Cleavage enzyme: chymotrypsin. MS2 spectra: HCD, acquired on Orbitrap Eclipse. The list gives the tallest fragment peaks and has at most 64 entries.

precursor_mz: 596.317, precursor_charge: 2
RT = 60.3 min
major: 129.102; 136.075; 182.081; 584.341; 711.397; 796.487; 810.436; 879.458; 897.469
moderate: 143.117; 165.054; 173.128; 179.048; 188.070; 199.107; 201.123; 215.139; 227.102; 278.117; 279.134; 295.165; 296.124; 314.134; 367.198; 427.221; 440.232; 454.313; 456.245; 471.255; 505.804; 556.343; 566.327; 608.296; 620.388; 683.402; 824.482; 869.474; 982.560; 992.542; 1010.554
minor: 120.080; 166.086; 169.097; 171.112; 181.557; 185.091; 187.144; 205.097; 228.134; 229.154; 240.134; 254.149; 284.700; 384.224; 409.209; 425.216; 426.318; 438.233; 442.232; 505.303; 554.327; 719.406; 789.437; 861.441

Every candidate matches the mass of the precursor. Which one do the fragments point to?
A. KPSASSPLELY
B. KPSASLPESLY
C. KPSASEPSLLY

The answer is B. Totals of matched b and y ions: 7 for A, 9 for B and 7 for C.

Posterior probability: 0.98
Fragment matches: 584.34 (b6+), 897.47 (b9+), 182.08 (y1+), 810.44 (b8+), 136.08 (imm. Y), 1010.55 (b10+), 296.12 (internal PES-H2O), 173.13 (internal SL-CO), 201.12 (internal SL), 227.10 (internal PE), 367.20 (b4-NH3+), 295.17 (y2+), 314.13 (internal PES), 992.54 (b10-H2O+), 566.33 (b6-H2O+), 471.26 (b5+), 199.11 (internal PE-CO), 427.22 (internal SLPE), 456.25 (internal PSASL), 440.23 (b9-H2O++), 608.30 (y5+), 869.47 (a9+), 982.56 (a10+), 556.34 (a6+), 861.44 (y8-H2O+), 185.09 (internal PS), 384.22 (b4+)